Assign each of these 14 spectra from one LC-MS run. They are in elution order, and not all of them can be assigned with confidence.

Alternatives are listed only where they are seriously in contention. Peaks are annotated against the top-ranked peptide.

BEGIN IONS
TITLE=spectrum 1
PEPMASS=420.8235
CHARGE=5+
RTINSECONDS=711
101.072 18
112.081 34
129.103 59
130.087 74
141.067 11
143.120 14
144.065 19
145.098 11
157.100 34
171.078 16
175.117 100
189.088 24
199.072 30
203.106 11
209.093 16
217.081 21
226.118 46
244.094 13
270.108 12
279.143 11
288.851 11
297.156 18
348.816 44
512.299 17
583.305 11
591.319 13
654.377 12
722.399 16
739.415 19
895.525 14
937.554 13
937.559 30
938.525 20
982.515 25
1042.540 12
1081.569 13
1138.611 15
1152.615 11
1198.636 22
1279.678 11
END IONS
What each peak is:
imm. Q: 101.07
y1: 175.12
b2: 203.11
internal-GAD: 244.09
y4-NH3: 512.30
y11-NH3++: 591.32
y8-H2O: 937.55
y8-NH3: 938.53
y11: 1198.64
y12-H2O: 1279.68
Assignment: TTDTANKAVGADQAARPTRR
Reliability: 60%
Other candidates: n/a

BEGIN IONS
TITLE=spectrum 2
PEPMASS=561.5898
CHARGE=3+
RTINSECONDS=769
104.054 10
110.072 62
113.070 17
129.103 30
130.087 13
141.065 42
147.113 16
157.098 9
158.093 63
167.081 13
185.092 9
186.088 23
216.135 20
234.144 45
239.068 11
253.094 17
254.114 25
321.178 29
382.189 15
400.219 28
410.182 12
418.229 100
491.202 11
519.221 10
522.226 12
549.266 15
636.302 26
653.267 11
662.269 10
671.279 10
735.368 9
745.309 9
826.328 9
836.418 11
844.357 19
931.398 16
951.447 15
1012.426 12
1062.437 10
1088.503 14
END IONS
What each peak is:
imm. M: 104.05
imm. H: 110.07
y1-H2O: 129.10
y1-NH3: 130.09
y1: 147.11
internal-PS-CO: 157.10
a2: 158.09
internal-PS-H2O: 167.08
internal-PS: 185.09
b2: 186.09
y2-H2O: 216.14
y2: 234.14
internal-HD: 253.09
y3: 321.18
y4-H2O: 400.22
y4: 418.23
internal-HHDT: 491.20
y5: 549.27
y6: 636.30
y7: 735.37
y8: 836.42
y9: 951.45
y10: 1088.50
Assignment: NASNAHHDTVSMPSSK
Reliability: 99%
Other candidates: n/a
Theoretical neutral mass: 1681.7478 Da

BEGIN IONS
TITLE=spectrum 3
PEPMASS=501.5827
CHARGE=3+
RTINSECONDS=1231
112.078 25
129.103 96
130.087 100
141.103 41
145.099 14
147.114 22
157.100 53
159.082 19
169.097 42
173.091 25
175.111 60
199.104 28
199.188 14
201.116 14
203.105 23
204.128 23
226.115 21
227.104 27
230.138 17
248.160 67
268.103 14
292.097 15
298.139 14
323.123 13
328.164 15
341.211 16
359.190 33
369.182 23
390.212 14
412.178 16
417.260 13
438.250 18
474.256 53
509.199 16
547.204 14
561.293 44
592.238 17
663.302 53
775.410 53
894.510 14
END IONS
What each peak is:
y1-H2O: 129.10
y1-NH3: 130.09
y1: 147.11
a2: 175.11
b2: 203.11
y2: 248.16
internal-PAE: 298.14
y3-H2O: 359.19
y4: 474.26
y5: 561.29
y7: 775.41
Assignment: TTPAENNTLSPETK
Reliability: 90%
Other candidates: n/a
Theoretical neutral mass: 1501.7260 Da

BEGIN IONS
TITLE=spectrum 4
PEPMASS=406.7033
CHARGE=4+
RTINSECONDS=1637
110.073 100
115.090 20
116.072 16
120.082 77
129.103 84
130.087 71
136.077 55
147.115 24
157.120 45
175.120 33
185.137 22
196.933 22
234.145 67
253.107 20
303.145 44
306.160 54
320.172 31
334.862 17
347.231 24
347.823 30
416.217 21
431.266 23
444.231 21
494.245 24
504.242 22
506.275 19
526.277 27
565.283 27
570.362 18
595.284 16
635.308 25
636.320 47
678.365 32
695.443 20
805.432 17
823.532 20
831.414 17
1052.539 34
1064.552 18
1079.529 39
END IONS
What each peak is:
imm. H: 110.07
y1: 175.12
y4-NH3++: 253.11
y2: 306.16
b6: 565.28
b7: 678.37
Assignment: ALHDAGIHTSVDTMR
Reliability: 65%
Other candidates: n/a

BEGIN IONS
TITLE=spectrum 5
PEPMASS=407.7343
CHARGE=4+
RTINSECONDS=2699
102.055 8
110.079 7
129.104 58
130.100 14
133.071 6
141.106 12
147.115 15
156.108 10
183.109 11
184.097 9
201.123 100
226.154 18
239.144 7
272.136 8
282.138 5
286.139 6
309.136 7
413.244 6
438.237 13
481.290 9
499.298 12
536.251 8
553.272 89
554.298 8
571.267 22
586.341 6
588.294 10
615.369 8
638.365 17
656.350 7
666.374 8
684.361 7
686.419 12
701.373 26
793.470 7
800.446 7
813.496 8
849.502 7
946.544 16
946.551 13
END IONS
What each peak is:
y1-H2O: 129.10
y1: 147.12
a2: 201.12
y11++: 586.34
y8: 849.50
y9: 946.54
Assignment: DIDLPKPGPHQALVK
Reliability: 90%
Other candidates: n/a
Theoretical neutral mass: 1626.9093 Da

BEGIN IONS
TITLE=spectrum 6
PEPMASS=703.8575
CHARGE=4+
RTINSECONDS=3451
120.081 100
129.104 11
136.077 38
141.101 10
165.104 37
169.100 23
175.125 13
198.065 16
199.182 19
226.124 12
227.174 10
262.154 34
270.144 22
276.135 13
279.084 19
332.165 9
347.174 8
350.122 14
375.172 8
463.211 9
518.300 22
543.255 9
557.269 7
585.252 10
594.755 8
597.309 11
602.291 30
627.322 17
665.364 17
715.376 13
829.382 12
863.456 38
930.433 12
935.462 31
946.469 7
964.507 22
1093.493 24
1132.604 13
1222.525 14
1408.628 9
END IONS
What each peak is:
imm. Y: 136.08
a2: 199.18
b2: 227.17
y2: 262.15
y5: 602.29
y6: 715.38
y8: 935.46
Assignment: ILSGETKPYGGSVTTSGEIGYLPQDSR
Reliability: 60%
Other candidates: n/a

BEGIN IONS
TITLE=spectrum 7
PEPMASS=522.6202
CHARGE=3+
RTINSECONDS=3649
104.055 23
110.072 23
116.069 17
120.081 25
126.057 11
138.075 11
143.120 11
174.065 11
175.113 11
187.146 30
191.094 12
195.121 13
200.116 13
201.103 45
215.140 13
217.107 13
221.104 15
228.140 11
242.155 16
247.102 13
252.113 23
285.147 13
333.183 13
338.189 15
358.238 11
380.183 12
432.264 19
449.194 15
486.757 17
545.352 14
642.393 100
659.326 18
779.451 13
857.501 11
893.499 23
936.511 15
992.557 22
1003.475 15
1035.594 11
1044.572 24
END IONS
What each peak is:
imm. M: 104.06
imm. H: 110.07
y3: 333.18
y4: 432.26
y6: 642.39
y7: 779.45
y8: 893.50
y9: 992.56
Assignment: MDITIVNHPLVASR
Reliability: 90%
Other candidates: n/a
Theoretical neutral mass: 1564.8395 Da

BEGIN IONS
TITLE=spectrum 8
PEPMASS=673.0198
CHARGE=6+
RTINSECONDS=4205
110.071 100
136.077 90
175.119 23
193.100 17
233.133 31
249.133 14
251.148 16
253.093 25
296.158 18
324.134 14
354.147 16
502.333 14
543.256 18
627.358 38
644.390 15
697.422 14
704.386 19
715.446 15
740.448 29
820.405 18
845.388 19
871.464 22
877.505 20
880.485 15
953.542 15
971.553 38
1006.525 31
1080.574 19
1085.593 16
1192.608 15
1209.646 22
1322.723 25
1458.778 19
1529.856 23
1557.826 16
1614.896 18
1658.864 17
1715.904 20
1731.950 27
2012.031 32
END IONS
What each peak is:
imm. H: 110.07
imm. Y: 136.08
y1: 175.12
internal-HD: 253.09
internal-GEH: 324.13
b4: 543.26
y5-NH3: 627.36
y5: 644.39
y6-NH3: 740.45
b6-NH3: 845.39
b15-H2O++: 871.46
y7-NH3: 877.51
b15++: 880.49
b17++: 1006.53
y9: 1080.57
y10-NH3: 1192.61
y10: 1209.65
y11: 1322.72
b12: 1458.78
a13: 1529.86
b13: 1557.83
b14: 1658.86
b17: 2012.03
Assignment: RQEEYRPLALTTVTTHDLPPTAGYLEGEHIALRER
Reliability: 90%
Other candidates: n/a
Theoretical neutral mass: 4032.0817 Da

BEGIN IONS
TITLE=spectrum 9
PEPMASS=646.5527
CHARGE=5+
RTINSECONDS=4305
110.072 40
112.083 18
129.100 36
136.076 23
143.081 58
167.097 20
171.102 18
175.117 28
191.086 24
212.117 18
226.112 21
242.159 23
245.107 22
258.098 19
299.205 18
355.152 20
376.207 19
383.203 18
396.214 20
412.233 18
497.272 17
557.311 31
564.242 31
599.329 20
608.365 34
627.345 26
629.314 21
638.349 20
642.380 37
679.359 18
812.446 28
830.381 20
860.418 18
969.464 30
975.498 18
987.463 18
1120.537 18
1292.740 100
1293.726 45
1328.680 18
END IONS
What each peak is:
imm. H: 110.07
y1: 175.12
y3-H2O: 383.20
y4: 557.31
b6: 642.38
y9-NH3: 969.46
y13: 1328.68
Assignment: KLSLAEIGVAPEQVGLSHAATAVTAAADRPER
Reliability: 60%
Other candidates: n/a

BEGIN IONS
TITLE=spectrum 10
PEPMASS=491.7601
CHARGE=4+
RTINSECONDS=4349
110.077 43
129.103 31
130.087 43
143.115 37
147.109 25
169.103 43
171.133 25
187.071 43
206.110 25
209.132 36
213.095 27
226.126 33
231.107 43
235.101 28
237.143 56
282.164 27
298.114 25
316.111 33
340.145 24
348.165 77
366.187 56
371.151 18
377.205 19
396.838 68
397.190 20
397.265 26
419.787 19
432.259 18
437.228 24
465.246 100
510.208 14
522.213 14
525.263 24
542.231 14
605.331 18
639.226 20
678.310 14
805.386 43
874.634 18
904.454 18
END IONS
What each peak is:
y1-H2O: 129.10
y1-NH3: 130.09
b3-H2O: 348.17
y8-NH3++: 437.23
b4: 465.25
y5: 605.33
b7: 805.39
b8: 904.45
Assignment: HVEVPDQVVAVGEEVMVK
Reliability: 60%
Other candidates: n/a

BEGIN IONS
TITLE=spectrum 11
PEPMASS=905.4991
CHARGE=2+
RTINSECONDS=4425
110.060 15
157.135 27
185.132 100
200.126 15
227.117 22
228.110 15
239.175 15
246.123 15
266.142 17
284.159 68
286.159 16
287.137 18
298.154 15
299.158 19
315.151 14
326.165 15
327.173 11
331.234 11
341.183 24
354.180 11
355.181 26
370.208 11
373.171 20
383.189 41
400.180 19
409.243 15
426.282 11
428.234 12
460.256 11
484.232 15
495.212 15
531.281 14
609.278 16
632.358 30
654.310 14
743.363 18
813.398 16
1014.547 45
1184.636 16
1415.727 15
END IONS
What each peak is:
a2: 157.14
y3: 331.23
y6: 632.36
y10: 1014.55
y12: 1184.64
Assignment: LAVIGGDGIGPEVTAEALK
Reliability: 60%
Other candidates: n/a

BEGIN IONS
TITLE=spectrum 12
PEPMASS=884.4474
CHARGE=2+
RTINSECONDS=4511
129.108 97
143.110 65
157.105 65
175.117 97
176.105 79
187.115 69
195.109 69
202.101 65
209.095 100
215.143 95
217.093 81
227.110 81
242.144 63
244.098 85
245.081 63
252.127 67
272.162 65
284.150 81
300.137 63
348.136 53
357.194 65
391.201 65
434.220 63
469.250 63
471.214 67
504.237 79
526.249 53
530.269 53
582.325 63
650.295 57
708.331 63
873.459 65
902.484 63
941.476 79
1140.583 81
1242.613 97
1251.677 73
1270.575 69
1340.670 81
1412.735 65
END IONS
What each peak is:
y1: 175.12
y10: 1140.58
y12: 1340.67
Assignment: IQDAVTSLAMYSEIAR
Reliability: 60%
Other candidates: n/a

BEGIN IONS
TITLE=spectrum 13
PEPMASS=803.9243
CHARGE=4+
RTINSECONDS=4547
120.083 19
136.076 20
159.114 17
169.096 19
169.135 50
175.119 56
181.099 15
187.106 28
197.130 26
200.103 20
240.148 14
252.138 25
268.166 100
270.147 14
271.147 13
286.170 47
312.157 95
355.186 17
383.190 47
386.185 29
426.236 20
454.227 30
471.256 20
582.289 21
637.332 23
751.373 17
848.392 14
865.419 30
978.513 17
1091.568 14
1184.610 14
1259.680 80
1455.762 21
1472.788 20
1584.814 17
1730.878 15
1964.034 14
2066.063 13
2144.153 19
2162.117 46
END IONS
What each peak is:
imm. F: 120.08
imm. Y: 136.08
a2: 159.11
b2-H2O: 169.10
internal-PV-CO: 169.14
y1: 175.12
b2: 187.11
internal-PV: 197.13
internal-AQ: 200.10
b3-H2O: 268.17
internal-APT: 270.15
internal-PVD: 312.16
internal-PVDAAQ: 582.29
y5: 637.33
y6: 751.37
y7-NH3: 848.39
y7: 865.42
y8: 978.51
y9: 1091.57
y11: 1259.68
y13-NH3: 1455.76
y13: 1472.79
y14-NH3: 1584.81
y17: 1964.03
y19: 2162.12
Assignment: VSVIPVDAAQAPTAYQEGRPAIINNSFLDR
Reliability: 90%
Other candidates: n/a
Theoretical neutral mass: 3211.6626 Da

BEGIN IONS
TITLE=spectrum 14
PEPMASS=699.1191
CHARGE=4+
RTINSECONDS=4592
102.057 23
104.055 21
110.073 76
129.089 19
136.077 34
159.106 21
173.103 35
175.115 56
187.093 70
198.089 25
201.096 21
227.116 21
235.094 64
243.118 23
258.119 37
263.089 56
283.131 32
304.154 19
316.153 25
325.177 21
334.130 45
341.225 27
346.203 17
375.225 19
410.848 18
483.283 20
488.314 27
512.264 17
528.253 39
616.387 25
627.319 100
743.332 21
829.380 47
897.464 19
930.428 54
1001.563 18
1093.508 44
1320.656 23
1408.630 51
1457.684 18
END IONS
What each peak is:
imm. H: 110.07
y4: 488.31
y5: 616.39
b9-H2O: 897.46
y9: 1001.56
b12: 1320.66
b13: 1457.68
Assignment: AEGLSSIKEFEEHHVVATVNQLLSR
Reliability: 60%
Other candidates: n/a

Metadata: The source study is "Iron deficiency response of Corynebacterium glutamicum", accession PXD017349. Sampled organism(s): Corynebacterium glutamicum ATCC 13032. Sample details: strain: ATCC 13032; genotype: wild type; material: cells; medium: glucose minimal medium; time: late exponential phase; treatment: regular iron; dose: 36 µM iron. Enzyme used for proteolysis: trypsin. MS instrument: TripleTOF 6600.